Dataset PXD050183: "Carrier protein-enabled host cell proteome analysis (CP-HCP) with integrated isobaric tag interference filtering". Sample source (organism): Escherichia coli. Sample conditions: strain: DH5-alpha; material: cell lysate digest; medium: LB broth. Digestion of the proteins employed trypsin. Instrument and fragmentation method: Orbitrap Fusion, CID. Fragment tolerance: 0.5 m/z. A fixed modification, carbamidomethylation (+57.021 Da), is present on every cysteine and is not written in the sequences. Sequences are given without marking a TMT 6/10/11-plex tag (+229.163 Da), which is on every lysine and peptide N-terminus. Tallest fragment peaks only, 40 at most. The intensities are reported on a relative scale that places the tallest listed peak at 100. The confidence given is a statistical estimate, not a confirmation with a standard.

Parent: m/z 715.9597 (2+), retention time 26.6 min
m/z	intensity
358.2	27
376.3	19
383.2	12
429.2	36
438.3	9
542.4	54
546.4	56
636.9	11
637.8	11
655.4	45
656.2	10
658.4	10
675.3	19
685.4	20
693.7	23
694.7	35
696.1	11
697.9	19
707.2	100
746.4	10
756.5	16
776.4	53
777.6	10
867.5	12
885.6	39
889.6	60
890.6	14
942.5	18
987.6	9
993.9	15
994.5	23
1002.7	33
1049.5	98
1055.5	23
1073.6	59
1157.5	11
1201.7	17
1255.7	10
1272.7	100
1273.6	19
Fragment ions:
376.3  y1
546.4  y3
675.3  y4
776.4  y5
889.6  y6
1002.7  y7
1073.6  y8
358.2  b1
429.2  b2
542.4  b3
655.4  b4
756.5  b5
885.6  b6
942.5  b7
1055.5  b8
658.4  y4-NH3
867.5  b6-H2O
707.2  prec-H2O++
656.2  b4 13C
890.6  y6 13C
Candidate: QAIITEGLK, probability 99%
Mods: only the fixed ones
Elemental formula: C59[13C]8H117N13[15N]2O18
Explained intensity: 60%
Bonds covered: 8 of 8
From protein: Chaperonin GroEL (groEL, P0A6F7)
Residues: 97-105
Species: Escherichia coli
Neutral mass: 1429.905 Da
Termini: one end was not made by the enzyme
Order taken from the database: none